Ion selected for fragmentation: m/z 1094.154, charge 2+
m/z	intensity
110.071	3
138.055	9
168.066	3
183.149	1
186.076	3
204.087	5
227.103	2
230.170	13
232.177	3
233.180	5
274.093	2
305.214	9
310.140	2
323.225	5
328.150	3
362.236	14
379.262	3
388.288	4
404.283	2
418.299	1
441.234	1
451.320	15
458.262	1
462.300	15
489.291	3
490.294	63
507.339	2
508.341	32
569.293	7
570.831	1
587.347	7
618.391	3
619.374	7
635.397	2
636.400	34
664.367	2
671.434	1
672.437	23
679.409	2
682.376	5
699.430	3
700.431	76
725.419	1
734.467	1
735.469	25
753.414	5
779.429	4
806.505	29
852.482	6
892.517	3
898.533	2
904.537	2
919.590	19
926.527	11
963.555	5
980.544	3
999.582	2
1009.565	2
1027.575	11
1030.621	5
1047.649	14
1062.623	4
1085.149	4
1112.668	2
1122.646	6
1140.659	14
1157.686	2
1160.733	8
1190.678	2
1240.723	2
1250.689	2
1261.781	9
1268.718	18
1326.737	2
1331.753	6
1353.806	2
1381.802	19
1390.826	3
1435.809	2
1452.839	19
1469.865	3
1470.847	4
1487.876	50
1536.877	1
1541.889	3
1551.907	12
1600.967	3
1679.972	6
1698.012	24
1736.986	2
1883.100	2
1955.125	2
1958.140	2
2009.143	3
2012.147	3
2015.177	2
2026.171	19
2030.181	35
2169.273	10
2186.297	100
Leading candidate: [TMTpro]-GQPLPETLQLAVQGK[TMTpro]
Assignment confidence: 0.99
Modifications: a TMTpro tag on the N-terminus and a TMTpro tag on K15
Formula: C86[13C]14H169N21[15N]4O28
Theoretical neutral mass: 2186.2920 Da
Matched intensity: 68%
Cleavages seen: 14 of 14
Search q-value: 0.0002
Protein: SWI/SNF-related matrix-associated actin-dependent regulator of chromatin a2 (Smarca2, Q6DUH4)
Protein positions: 195-209
Taxon: Rattus norvegicus
Order not shown by the fragments: none
Labelled peaks: 700.43 b(4), 490.29 b(2), 1487.88 y(11), 636.40 y(3), 508.34 y(2), 806.51 y(5), 735.47 y(4), 1698.01 y(13), 672.44 a(4), 1381.80 b(10), 919.59 y(6), 1452.84 b(11), 1268.72 b(9), 462.30 a(2), 451.32 y(1), 362.24 b(1), 1047.65 y(7), 1140.66 b(8), 1551.91 b(12), 926.53 b(6), 1027.58 b(7), 305.21 cleaved tag, 1261.78 y(9), 1160.73 y(8), 587.35 b(3), 619.37 y(3)-NH3, 569.29 internal-PETLQ, 1679.97 b(13), 1122.65 b(8)-H2O, 682.38 internal-PETLQL, 1030.62 y(7)-NH3, 1085.15 parent-H2O^2, 1470.85 y(11)-NH3, 328.15 internal-PET, 1469.87 y(11)-H2O, 1600.97 y(12), 1390.83 y(10), 618.39 y(3)-H2O, 898.53 a(6), 1240.72 a(9), 904.54 y(14)-H2O^2, 1353.81 a(10), 227.10 internal-PE, 310.14 internal-PET-H2O, 1112.67 a(8), 1009.57 b(7)-H2O, 999.58 a(7), 1435.81 b(11)-NH3, 1736.99 b(14), 441.23 internal-LPET

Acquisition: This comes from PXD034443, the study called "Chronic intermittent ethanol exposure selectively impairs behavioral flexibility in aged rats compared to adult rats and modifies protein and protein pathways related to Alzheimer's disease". organism=Rattus norvegicus. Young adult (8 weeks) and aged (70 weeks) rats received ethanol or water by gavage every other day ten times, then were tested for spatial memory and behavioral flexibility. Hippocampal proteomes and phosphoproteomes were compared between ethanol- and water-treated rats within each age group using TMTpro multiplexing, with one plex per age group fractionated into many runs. Conditions of this sample: material: hippocampus; time: young adult (8 weeks old at start); tmt mix: ethanol gavage and water gavage rats; fraction: 9. Digestion: trypsin. Instrument for these spectra: Q Exactive HF.